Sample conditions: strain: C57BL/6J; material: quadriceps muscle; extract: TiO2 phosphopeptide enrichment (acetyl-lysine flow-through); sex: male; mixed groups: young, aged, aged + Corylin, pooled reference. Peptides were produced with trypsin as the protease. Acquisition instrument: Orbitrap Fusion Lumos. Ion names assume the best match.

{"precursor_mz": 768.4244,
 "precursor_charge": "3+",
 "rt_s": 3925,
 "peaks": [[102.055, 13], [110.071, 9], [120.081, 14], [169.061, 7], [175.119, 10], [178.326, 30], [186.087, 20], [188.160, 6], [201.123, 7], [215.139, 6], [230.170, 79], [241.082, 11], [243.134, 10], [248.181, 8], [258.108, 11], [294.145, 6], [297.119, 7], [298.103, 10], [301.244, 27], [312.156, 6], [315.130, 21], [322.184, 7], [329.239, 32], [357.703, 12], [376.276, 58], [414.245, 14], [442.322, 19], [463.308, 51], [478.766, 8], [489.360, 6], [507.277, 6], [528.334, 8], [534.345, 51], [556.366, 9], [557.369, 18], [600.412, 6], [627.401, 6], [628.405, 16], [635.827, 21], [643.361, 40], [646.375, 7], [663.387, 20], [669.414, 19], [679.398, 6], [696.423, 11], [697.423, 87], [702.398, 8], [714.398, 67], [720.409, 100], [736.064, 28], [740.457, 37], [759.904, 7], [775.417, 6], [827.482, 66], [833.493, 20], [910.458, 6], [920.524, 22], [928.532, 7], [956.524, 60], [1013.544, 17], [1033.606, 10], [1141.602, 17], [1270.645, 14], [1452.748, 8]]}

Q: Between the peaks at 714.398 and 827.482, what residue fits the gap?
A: The spacing of 113.084 matches leucine or isoleucine (L/I), whose residue mass is 113.084.

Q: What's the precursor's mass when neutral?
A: 2302.251 Da, i.e. (m/z − 1.00728) × 3.

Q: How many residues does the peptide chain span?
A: The peptide is 18 residues long.

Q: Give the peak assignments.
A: y1 +K(+229.16) 376.276, y2 +S 463.308, y3 +A 534.345, y4 +E 663.387, y5 +G 720.409, y6 +L 833.493, y7 +S 920.524, y8 +L 1033.606, b3 +(+229.16)-GLQ 528.334, b4 +D 643.361, b5 +A 714.398, b6 +L 827.482, b7 +Q(+0.98) 956.524, b8 +G 1013.544, b9 +Q 1141.602, b10 +E 1270.645, y5-H2O 702.398, b12-H2O 1452.748, a7 928.532, internal-GQ 186.087, internal-LS 201.123, internal-LQ(+0.98)-CO 215.139, internal-LQ(+0.98) 243.134, internal-QE 258.108, internal-QDA 315.130, E immonium 102.055, cleaved tag 230.170

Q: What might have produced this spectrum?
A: (+229.16)-GLQDALQ(+0.98)GQELSLGEASK(+229.16)
ID confidence: near certain
Other candidates: -

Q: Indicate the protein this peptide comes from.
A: Spectrin beta chain, erythrocytic (Sptb, P15508), residues 1037 to 1054.

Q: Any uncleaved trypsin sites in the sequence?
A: None present.